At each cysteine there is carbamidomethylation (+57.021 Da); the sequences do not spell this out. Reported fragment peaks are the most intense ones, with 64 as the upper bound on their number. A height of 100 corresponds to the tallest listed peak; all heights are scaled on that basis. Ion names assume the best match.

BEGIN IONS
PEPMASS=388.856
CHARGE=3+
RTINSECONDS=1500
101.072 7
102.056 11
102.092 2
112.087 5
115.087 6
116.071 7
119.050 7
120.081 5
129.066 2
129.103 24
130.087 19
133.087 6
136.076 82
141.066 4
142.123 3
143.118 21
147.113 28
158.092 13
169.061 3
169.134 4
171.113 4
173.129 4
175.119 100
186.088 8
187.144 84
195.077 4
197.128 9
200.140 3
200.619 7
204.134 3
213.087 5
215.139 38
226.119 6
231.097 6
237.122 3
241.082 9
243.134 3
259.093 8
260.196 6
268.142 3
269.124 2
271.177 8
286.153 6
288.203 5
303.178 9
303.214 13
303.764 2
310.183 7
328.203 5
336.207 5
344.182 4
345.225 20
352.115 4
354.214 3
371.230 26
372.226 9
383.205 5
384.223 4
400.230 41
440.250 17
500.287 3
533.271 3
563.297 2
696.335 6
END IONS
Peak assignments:
y1 +R: 175.119
y2 +Q: 303.178
y3 +P: 400.230
y3++: 200.619
y4 +Y: 563.297
b2 +TI: 215.139
b3 +E: 344.182
y1-NH3: 158.092
y2-NH3: 286.153
y3-NH3: 383.205
b2-H2O: 197.128
a2: 187.144
PQ internal: 226.119
EE-CO internal: 231.097
EE-H2O internal: 241.082
IE internal: 243.134
EE internal: 259.093
Q immonium: 101.072
E immonium: 102.056
R-NH3 immonium: 112.087
Y immonium: 136.076
Possible identities:
  TIEEEYPQR (confident)
Mods: none | Bonds covered: 6 of 8 | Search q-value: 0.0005 | Order not fixed by the main ion series: T1-I2

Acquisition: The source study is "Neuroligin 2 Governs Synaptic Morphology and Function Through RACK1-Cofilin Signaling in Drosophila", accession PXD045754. Taxon: Drosophila melanogaster. Enzyme: trypsin. Fragmentation: HCD; instrument: Q Exactive.